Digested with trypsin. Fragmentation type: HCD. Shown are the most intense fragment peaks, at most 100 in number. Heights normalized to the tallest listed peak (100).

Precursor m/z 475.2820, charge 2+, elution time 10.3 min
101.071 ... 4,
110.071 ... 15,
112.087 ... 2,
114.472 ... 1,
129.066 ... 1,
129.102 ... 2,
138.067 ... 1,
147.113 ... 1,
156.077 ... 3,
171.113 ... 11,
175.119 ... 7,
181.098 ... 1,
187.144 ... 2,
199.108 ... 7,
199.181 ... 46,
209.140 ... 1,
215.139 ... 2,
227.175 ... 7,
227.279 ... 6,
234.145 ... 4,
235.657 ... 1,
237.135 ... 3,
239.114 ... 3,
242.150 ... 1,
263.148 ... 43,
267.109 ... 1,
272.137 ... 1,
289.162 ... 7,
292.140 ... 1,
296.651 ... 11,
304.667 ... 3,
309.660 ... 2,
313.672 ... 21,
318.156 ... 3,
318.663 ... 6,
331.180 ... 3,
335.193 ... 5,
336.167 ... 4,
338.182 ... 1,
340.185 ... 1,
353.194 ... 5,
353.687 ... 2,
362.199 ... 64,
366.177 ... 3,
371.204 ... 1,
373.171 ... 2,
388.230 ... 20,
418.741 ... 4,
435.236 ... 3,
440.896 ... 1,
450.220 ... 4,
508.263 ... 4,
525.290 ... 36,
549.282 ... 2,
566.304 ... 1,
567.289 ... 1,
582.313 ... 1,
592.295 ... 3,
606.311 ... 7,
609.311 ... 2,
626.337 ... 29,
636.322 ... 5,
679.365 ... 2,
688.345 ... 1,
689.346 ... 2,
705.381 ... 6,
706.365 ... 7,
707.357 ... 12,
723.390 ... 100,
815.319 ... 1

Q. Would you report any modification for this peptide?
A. No, nothing to report.

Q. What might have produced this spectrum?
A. LLPTHVNR [high, 99%]

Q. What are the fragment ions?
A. 110.071 = Imm-H, 112.087 = Imm-R-NH3, 171.113 = int(PT-CO), 175.119 = y(1), 181.098 = int(PT-H2O), 199.108 = int(PT), 199.181 = a(2), 209.140 = int(HV-CO), 227.175 = b(2), 237.135 = int(HV), 239.114 = int(TH), 263.148 = y(4)^2+, 272.137 = y(2)-NH3, 289.162 = y(2), 304.667 = y(5)-H2O^2+, 313.672 = y(5)^2+, 318.156 = int(PTH-H2O), 336.167 = int(PTH), 338.182 = int(THV), 353.194 = y(6)-H2O^2+, 353.687 = y(6)-NH3^2+, 362.199 = y(6)^2+, 371.204 = y(3)-NH3, 388.230 = y(3), 418.741 = y(7)^2+, 435.236 = int(PTHV), 508.263 = y(4)-NH3, 525.290 = y(4), 549.282 = int(PTHVN), 609.311 = y(5)-NH3, 626.337 = y(5), 705.381 = y(6)-H2O, 706.365 = y(6)-NH3, 723.390 = y(6)
Probable second peptide in the scan: GAITGVDTSK, charge 2, m/z 474.75; its peaks: 129.066 = b(2), 147.113 = y(1), 234.145 = y(2), 242.150 = b(3), 335.193 = y(3), 450.220 = y(4), 606.311 = y(6), 707.357 = y(7)